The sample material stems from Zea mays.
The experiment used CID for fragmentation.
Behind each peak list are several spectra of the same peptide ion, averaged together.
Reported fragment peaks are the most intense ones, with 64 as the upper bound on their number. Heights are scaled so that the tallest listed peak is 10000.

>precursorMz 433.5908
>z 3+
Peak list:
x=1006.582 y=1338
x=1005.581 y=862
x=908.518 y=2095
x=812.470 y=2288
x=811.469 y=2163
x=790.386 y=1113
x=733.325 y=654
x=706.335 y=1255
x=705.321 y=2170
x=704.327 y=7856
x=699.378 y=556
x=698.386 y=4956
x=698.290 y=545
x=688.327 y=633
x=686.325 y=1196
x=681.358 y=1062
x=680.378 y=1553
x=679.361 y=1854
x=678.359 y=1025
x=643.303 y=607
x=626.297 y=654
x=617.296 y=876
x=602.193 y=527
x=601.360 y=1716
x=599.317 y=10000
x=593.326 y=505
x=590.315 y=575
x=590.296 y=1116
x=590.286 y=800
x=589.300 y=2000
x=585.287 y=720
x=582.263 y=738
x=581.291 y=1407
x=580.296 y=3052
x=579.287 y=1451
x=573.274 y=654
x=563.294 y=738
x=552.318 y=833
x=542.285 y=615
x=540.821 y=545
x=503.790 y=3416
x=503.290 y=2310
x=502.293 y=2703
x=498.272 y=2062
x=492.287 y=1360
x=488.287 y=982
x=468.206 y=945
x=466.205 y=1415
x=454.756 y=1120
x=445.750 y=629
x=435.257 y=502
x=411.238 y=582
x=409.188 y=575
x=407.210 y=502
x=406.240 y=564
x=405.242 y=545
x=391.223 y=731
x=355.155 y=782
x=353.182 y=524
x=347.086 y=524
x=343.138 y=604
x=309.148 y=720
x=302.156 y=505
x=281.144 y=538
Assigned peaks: 411.238 (y3) | 498.272 (y4) | 599.317 (y5) | 698.386 (y6) | 811.469 (y7) | 406.240 (y7(2+)) | 908.518 (y8) | 454.756 (y8(2+)) | 1005.581 (y9) | 503.290 (y9(2+)) | 391.223 (b4) | 488.287 (b5) | 601.360 (b6) | 581.291 (y5-H2O) | 680.378 (y6-H2O) | 681.358 (y6-NH3) | 445.750 (y8-H2O(2+)) | 405.242 (PPPI internal) | 502.293 (PPPPI internal) | 699.378 (y6+i)
Top hit: VPPPPIVTSVHR
P(correct): 99%
Chemical formula: C60H99N17O15 | Theoretical neutral mass: 1297.7507 Da | Share of listed intensity explained: 43% | Bond coverage: 7 of 11 | Residues the ladder does not order: V1-P3, V10-R12